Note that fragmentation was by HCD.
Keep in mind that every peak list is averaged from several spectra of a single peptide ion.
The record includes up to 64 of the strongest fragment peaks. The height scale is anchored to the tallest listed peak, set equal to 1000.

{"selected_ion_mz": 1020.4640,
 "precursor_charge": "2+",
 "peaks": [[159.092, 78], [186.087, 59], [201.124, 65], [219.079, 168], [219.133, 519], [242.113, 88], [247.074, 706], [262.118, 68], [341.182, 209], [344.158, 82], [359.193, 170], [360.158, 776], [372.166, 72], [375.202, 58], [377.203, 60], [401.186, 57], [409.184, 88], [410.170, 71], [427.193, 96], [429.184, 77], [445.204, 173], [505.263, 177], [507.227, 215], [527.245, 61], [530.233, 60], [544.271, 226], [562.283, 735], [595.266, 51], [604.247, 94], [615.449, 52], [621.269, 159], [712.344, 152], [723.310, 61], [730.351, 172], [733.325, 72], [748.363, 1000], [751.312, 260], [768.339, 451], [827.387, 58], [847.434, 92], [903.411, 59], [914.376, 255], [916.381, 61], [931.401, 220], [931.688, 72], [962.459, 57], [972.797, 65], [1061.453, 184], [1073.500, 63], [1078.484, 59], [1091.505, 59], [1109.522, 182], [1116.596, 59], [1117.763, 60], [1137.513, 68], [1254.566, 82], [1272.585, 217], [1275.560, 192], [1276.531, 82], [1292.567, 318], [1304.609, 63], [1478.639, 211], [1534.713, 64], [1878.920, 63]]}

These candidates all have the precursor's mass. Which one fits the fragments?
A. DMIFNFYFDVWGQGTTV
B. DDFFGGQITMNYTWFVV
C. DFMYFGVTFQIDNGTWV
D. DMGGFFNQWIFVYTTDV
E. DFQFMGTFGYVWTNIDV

DMIFNFYFDVWGQGTTV, candidate A.

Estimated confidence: 99%
Peak annotations: y7 748.363, b3 360.158, y6 562.283, b2 247.074, y2 219.133, b6 768.339, b10 1292.567, b6-NH3 751.312, b7-NH3 914.376, y6-H2O 544.271, b7 931.401, y11 1272.585, b4 507.227, b11 1478.639, y10 1109.522, y5 505.263, y7-H2O 730.351, y4-H2O 359.193, a2 219.079, b5 621.269, b5-NH3 604.247, y8 847.434, int(FNF) 409.184, int(GQGT) 344.158, W immonium 159.092, int(WGQG) 429.184, int(WGQ) 372.166, int(FN) 262.118, y2-H2O 201.124, y4 377.203, a7 903.411, int(GQ) 186.087, y10-H2O 1091.505, int(IFN) 375.202, int(DVW) 401.186, y9 962.459